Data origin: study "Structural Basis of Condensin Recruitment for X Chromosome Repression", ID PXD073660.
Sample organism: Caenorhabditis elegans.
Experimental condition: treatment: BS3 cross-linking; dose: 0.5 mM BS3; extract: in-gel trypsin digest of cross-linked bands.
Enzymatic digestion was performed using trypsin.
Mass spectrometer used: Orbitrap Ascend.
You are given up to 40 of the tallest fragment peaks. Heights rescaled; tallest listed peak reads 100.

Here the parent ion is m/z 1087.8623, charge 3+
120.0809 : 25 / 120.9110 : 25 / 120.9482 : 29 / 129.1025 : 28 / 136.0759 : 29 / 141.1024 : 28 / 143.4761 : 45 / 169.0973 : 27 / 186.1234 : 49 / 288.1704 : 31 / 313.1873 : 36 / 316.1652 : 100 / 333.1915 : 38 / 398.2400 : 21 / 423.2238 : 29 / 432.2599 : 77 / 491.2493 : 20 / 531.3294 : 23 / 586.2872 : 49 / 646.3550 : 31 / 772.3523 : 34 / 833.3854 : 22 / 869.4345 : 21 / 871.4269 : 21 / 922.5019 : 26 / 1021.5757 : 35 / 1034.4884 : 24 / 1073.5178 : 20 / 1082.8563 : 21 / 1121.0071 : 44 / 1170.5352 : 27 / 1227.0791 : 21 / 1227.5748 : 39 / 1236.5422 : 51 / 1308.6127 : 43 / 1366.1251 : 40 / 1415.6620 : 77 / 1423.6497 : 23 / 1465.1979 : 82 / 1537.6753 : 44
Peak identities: 423.2238 -> y_3, 586.2872 -> y_4, 772.3523 -> y_6, 871.4269 -> y_7, 1034.4884 -> y_8, 1236.5422 -> y_10, 1537.6753 -> y_13, 833.3854 -> y_14²⁺, 1121.0071 -> y_20²⁺, 1170.5352 -> y_21²⁺, 1227.0791 -> y_22²⁺, 1308.6127 -> y_23²⁺, 1366.1251 -> y_24²⁺, 1415.6620 -> y_25²⁺, 1465.1979 -> y_26²⁺, 333.1915 -> b_2, 432.2599 -> b_3, 531.3294 -> b_4, 646.3550 -> b_5, 922.5019 -> b_7, 1021.5757 -> b_8, 129.1025 -> y_1-H2O, 316.1652 -> b_2-NH3, 491.2493 -> VDYL internal, 120.0809 -> imm(F), 136.0759 -> imm(Y), 1227.5748 -> y_22²⁺ isotope
Putative IDs:
- FK[Carbamidomethyl]VVDYLVSC[Carbamidomethyl]SGALKDSVSDYVADYFEK - 0.45
- [Carbamidomethyl]-FKVVDYLVSC[Carbamidomethyl]SGALKDSVSDYVADYFEK - 0.25
Localization is not certain.
Observed mass: 3260.565 Da